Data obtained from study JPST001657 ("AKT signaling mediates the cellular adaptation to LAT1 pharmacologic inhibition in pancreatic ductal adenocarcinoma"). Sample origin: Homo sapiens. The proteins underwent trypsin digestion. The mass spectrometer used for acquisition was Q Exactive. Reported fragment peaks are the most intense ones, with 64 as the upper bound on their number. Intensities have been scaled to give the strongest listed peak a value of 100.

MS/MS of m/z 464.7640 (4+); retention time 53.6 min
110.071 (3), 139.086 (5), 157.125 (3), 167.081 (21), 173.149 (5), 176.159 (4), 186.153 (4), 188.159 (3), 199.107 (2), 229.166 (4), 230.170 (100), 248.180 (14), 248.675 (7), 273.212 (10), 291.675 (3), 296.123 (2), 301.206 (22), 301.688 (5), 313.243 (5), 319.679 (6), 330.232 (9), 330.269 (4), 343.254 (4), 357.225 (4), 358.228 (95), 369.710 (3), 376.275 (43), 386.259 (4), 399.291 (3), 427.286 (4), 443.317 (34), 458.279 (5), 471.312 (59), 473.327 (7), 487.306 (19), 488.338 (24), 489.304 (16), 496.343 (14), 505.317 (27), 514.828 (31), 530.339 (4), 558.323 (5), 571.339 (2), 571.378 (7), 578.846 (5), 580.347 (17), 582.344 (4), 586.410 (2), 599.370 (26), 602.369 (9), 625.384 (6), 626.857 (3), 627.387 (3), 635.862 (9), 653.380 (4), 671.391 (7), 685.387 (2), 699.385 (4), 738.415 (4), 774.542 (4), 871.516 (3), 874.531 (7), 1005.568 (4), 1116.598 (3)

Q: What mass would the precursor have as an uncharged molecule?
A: The m/z less the proton mass (1.00728), all multiplied by 4, is 1855.027 Da.

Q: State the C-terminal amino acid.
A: Lysine, symbol K.

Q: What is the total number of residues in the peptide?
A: 10 residues long.

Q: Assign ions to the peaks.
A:
* 376.275 = y1+
* 505.317 = y2+
* 602.369 = y3+
* 301.688 = y3++
* 301.206 = b1+
* 358.228 = b2+
* 471.312 = b3+
* 599.370 = b4+
* 487.306 = y2-H2O+
* 671.391 = y4-H3PO4+
* 514.828 = y5-H3PO4++
* 580.347 = y6-H3PO4++
* 582.344 = b4-NH3+
* 578.846 = b7-H3PO4++
* 273.212 = a1+
* 330.232 = a2+
* 443.317 = a3+
* 571.378 = a4+
* 489.304 = internal MK(+229.16)
* 230.170 = whole tag

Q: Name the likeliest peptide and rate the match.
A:
1) (+229.16)-AGLQMK(+229.16)S(+79.97)PEK(+229.16)	very strong

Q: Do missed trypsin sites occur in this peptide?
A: Count: 1. Location: after K6.

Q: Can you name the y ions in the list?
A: y1, y2 and y3.

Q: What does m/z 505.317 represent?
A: You are looking at y2+ at m/z 505.317, which corresponds to the last 2 residues (EK), charge 1+.